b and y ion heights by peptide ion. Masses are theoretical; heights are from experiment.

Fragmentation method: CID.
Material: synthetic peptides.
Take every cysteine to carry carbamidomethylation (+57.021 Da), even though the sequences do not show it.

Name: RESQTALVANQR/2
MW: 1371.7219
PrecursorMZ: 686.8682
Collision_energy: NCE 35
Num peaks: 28
286.151 26 b2
303.178 7 y2
337.167 2 b6 2+
373.183 5 b3
393.709 2 b7 2+
417.220 7 y3
436.751 4 y8 2+
443.243 4 b8 2+
478.762 1 b9 2+
488.258 22 y4
501.242 10 b4
535.783 2 b10 2+
587.326 20 y5
599.812 6 b11 2+
602.289 13 b5
608.818 2 y11 2+
673.326 27 b6
700.410 17 y6
771.447 29 y7
786.410 67 b7
872.495 24 y8
885.479 100 b8
956.516 56 b9
1000.553 17 y9
1070.559 34 b10
1087.585 51 y10
1198.617 39 b11
1216.628 44 y11

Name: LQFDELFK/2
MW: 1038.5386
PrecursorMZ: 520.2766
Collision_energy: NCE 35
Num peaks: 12
242.150 30 b2
294.181 3 y2
389.218 4 b3
407.265 2 y3
463.735 6 y7 2+
504.245 2 b4
536.308 3 y4
651.335 9 y5
746.372 1 b6
798.403 100 y6
893.440 2 b7
926.462 3 y7

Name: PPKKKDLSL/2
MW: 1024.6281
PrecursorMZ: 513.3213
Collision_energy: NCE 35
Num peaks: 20
195.113 3 b2
219.134 10 y2
226.155 5 b4 2+
323.208 4 b3
332.218 3 y3
347.716 2 b6 2+
404.258 20 b7 2+
416.269 18 y7 2+
447.245 3 y4
447.774 65 b8 2+
451.303 4 b4
464.795 100 y8 2+
575.340 6 y5
579.398 8 b5
694.425 10 b6
703.435 13 y6
807.509 12 b7
831.530 10 y7
894.541 1 b8
928.583 19 y8

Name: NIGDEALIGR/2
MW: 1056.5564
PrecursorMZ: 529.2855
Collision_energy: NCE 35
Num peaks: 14
175.119 1 y1
228.134 22 b2
232.140 12 y2
285.156 2 b3
345.224 13 y3
400.183 3 b4
458.309 8 y4
472.264 7 y9 2+
600.262 3 b6
658.388 5 y6
713.346 4 b7
773.415 5 y7
826.430 7 b8
830.437 100 y8

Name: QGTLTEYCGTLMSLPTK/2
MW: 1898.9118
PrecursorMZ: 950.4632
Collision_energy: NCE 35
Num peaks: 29
287.135 1 b3
345.213 61 y3
400.219 3 b4
458.297 21 y4
501.267 3 b5
545.329 34 y5
630.309 7 b6
635.812 1 y11 2+
676.370 37 y6
750.857 4 y13 2+
789.454 21 y7
793.373 9 b7
807.399 6 y14 2+
857.923 4 y15 2+
886.434 3 y16 2+
890.502 14 y8
1010.425 6 b9
1107.554 74 y10
1111.472 7 b10
1224.557 7 b11
1270.617 100 y11
1355.597 11 b12
1399.660 56 y12
1442.629 9 b13
1500.707 43 y13
1555.713 20 b14
1613.791 11 y14
1714.839 3 y15
1753.813 3 b16

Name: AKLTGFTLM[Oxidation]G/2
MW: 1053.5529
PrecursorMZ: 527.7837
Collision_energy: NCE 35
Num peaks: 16
200.139 6 b2
223.075 21 y2
313.223 5 b3
336.159 6 y3
414.271 15 b4
437.206 34 y4
471.293 5 b5
490.268 100 b9 2+
492.265 1 y9 2+
584.275 5 y5
618.361 50 b6
641.296 14 y6
719.409 7 b7
742.344 9 y7
832.493 23 b8
855.428 8 y8

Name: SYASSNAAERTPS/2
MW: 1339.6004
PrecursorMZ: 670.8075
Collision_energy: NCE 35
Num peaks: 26
203.103 17 y2
251.103 5 b2
304.150 9 y3
322.140 5 b3
409.172 2 b4
460.251 26 y4
496.204 2 b5
510.241 5 y10 2+
519.236 6 b10 2+
545.760 16 y11 2+
569.760 18 b11 2+
589.294 15 y5
610.247 6 b6
618.286 21 b12 2+
627.291 4 y12 2+
660.331 10 y6
681.284 4 b7
731.368 8 y7
752.321 5 b8
845.411 10 y8
881.364 11 b9
932.443 7 y9
1019.475 11 y10
1037.465 20 b10
1090.512 5 y11
1138.512 100 b11

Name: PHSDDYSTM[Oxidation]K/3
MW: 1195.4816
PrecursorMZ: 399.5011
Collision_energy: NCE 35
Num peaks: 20
147.113 3 y1
198.102 3 y3 2+
235.119 3 b2
241.618 23 y4 2+
276.606 26 b5 2+
294.148 8 y2
322.151 92 b3
323.149 19 y5 2+
358.138 66 b6 2+
380.663 34 y6 2+
395.196 7 y3
437.178 3 b4
438.176 4 y7 2+
452.178 5 b8 2+
482.228 100 y4
525.695 4 b9 2+
550.222 3 y9 2+
552.205 49 b5
645.291 7 y5
715.268 14 b6

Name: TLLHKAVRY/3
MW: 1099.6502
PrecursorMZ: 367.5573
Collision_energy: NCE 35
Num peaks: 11
182.081 2 y1
215.139 9 b2
318.695 4 y5 2+
332.711 1 b6 2+
387.224 8 y6 2+
437.251 2 y3
443.767 100 y7 2+
460.295 5 b8 2+
500.309 7 y8 2+
508.288 4 y4
636.383 4 y5

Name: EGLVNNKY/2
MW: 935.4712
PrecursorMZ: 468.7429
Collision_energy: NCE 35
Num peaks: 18
182.081 37 y1
187.071 3 b2
269.635 1 y4 2+
300.155 7 b3
310.176 9 y2
319.169 6 y5 2+
375.711 6 y6 2+
378.206 30 b7 2+
399.224 6 b4
404.222 6 y7 2+
424.219 28 y3
513.267 2 b5
538.262 100 y4
627.310 3 b6
637.330 25 y5
750.414 3 y6
755.405 15 b7
807.436 4 y7

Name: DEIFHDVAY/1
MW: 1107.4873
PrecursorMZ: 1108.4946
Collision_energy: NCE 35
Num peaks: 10
352.187 2 y3
358.161 1 b3
604.273 12 y5
642.288 19 b5
751.341 9 y6
757.315 60 b6
856.384 99 b7
864.425 5 y7
927.421 100 b8
993.468 5 y8